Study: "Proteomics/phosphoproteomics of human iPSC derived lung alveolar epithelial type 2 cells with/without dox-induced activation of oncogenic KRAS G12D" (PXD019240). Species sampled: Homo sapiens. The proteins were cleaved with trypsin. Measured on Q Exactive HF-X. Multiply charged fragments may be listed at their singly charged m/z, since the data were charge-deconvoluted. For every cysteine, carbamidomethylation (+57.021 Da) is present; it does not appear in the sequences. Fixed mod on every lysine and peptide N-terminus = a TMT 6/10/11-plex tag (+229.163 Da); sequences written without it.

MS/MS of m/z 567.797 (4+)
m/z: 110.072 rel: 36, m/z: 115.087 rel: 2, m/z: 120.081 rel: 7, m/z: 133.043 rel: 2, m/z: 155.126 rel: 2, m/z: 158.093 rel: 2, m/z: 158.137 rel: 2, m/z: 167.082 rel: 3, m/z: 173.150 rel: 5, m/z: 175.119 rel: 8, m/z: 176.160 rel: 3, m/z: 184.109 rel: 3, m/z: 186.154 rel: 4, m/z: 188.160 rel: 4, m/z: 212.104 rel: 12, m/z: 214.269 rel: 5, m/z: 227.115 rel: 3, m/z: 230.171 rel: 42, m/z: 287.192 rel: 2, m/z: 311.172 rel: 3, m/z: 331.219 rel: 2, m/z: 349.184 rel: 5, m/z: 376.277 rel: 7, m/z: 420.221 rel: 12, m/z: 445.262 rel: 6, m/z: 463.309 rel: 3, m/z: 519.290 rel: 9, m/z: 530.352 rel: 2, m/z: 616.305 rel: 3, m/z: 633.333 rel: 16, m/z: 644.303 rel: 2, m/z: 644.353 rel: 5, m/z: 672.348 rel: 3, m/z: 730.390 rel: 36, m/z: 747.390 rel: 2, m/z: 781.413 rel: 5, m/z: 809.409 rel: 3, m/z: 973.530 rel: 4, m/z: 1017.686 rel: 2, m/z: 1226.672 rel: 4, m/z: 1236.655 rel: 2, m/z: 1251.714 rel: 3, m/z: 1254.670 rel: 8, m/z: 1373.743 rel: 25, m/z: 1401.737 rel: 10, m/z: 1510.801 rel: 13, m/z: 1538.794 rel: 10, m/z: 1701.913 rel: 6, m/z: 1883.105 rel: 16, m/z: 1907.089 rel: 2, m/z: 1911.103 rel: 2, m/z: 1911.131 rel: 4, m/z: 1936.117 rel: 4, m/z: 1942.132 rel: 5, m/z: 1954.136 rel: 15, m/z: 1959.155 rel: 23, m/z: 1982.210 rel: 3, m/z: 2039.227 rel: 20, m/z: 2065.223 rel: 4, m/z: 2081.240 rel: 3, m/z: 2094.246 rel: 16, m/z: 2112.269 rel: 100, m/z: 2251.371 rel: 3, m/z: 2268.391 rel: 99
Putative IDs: {"TGGIGDSRPPSFHPNVASSR": "near certain"}
Modified residues: only the fixed ones
Elemental formula: C94[13C]4H155N30[15N]O31
Calculated mass: 2267.1610 Da
Share of listed intensity explained: 39%
Bond coverage: 12 of 19
Protein's organism: Homo sapiens
Neutral mass: 2267.159 Da
Assignments:
230.171  whole tag
110.072  imm(H)
730.390  b6
1373.743  a12
633.333  y6
1510.801  a13
420.221  y4
1538.794  b13
1401.737  b12
519.290  y5
1254.670  b11
175.119  y1
120.081  imm(F)
445.262  b3
349.184  y3
973.530  b8
1226.672  a11
311.172  int PNV
616.305  y6-NH3
158.093  y1-NH3
1236.655  b11-H2O
331.219  b1